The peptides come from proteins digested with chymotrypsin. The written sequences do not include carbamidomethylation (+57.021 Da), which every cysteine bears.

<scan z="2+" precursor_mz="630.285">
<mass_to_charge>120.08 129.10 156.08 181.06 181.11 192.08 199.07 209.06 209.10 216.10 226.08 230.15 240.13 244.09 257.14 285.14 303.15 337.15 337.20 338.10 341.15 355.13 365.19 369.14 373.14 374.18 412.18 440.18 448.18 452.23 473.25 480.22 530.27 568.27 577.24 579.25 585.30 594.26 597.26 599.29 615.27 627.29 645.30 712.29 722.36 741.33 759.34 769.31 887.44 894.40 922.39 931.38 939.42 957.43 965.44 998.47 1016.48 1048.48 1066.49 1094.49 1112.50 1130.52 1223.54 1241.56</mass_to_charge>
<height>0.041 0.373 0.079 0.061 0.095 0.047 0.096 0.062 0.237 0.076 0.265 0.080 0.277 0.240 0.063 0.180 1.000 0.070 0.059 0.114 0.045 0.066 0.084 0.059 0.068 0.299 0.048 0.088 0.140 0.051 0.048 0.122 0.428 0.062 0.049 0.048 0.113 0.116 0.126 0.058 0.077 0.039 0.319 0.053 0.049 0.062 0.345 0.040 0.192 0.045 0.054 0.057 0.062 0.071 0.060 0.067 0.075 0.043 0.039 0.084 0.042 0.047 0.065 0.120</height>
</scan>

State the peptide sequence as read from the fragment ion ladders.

Converting the precursor at m/z 630.285 (2+) to neutral mass gives 1258.555 Da.

The y series is read from the C-terminus and starts from water plus a proton (19.018):
y2 303.15: +284.13 = a gap that may be F + H (this step gives no order)
y3 374.18: +71.03 = A
y4 473.25: +99.07 = V
y5 530.27: +57.02 = G
y6 645.30: +115.03 = perhaps D
y7 759.34: +114.04 = N
y8 887.44: +128.10 = K
y9 1016.48: +129.04 = E
y10 1130.52: +114.04 = N
Subtract the last y ion from the whole peptide (MH+): 129.04 = E

b series | from N-terminus | start H+ (1.007):
b2 244.09: +243.08 = a gap that may be D + Q, or E + N, or G + W (this step gives no order)
b3 373.14: +129.05 = E
b5 615.27: +242.13 = a gap that may be E + L/I, or K + N (this step gives no order)
b(n) 957.43: +342.16 = a gap of unknown composition
b(n) 1094.49: +137.06 = H
Between the last b ion and the whole peptide (MH+ - H2O): 147.06 = F

That gives ENEKN(115.03 Da)GVAHF; these steps do not settle the rest.

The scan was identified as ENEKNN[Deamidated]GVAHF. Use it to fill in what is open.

Gap 115.03 -> N[Deamidated] (115.027)
The peptide's calculated mass is 1258.558 Da.

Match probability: 99%
Explained peaks:
* 303.15 = y2
* 374.18 = y3
* 473.25 = y4
* 530.27 = y5
* 645.30 = y6
* 759.34 = y7
* 887.44 = y8
* 1016.48 = y9
* 1130.52 = y10
* 244.09 = b2
* 373.14 = b3
* 615.27 = b5
* 957.43 = b9
* 1094.49 = b10
* 285.14 = y2-H2O
* 998.47 = y9-H2O
* 226.08 = b2-H2O
* 355.13 = b3-H2O
* 597.26 = b5-H2O
* 712.29 = b6-H2O
* 769.31 = b7-H2O
* 939.42 = b9-H2O
* 216.10 = a2
* 1066.49 = a10
* 181.11 = internal AH-CO
* 209.10 = internal AH
* 365.19 = internal GVAH
* 120.08 = Imm-F